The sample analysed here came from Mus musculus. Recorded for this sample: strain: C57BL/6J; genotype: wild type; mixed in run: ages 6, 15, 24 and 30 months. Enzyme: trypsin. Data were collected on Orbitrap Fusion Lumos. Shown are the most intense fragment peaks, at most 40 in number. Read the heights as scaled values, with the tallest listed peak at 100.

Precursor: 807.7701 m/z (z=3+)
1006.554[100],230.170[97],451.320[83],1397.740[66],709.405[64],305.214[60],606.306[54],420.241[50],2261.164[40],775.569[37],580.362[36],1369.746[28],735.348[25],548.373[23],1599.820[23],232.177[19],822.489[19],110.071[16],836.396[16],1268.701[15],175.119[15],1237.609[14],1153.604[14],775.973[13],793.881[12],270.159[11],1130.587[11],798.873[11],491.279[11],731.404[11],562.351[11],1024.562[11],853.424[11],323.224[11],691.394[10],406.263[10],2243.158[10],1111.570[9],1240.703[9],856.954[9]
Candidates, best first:
1) [TMTpro]-DADETK[TMTpro]EW[Oxidation]IEEK[TMTpro]	strong
Modifications: a TMTpro tag on the N-terminus, a TMTpro tag on K6, oxidation on W8 and a TMTpro tag on K12 | Monoisotopic mass: 2420.2893 Da | Bond coverage: 11 of 11 | Protein match: Spectrin alpha chain, non-erythrocytic 1 (Sptan1, P16546) | Taxon: Mus musculus
Annotated peaks: cleaved tag at 305.214, b1 at 420.241, y1 at 451.320, b2 at 491.279, y2-H2O at 562.351, y2 at 580.362, b3 at 606.306, y3-H2O at 691.394, y3 at 709.405, b4 at 735.348, y4 at 822.489, b5 at 836.396, b9++ at 856.954, y5-H2O at 1006.554, y5 at 1024.562, y6 at 1153.604, a6 at 1240.703, b6 at 1268.701, a7 at 1369.746, b7 at 1397.740, b8 at 1599.820